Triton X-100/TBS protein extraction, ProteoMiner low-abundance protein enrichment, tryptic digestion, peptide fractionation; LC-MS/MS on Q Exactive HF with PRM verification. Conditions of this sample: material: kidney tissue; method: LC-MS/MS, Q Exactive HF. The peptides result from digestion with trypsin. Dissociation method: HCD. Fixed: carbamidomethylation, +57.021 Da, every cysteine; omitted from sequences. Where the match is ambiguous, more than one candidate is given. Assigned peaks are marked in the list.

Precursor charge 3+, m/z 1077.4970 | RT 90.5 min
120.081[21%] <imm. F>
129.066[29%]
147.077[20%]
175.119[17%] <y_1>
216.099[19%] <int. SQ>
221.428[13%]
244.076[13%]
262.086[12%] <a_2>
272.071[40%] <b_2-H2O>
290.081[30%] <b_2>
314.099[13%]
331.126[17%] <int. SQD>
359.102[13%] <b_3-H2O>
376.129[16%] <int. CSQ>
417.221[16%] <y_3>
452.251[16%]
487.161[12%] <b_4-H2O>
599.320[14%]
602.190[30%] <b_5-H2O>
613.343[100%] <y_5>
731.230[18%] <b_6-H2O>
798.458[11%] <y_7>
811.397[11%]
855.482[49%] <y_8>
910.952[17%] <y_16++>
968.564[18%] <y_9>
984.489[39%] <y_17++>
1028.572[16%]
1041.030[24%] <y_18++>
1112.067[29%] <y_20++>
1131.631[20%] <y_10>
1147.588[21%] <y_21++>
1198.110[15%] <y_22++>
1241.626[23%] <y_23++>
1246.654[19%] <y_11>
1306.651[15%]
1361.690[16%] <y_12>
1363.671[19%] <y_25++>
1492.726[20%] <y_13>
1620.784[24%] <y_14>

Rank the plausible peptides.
{"ECSQDESTAAAIFTVQMDDYLGGKPVQNR": "99%"}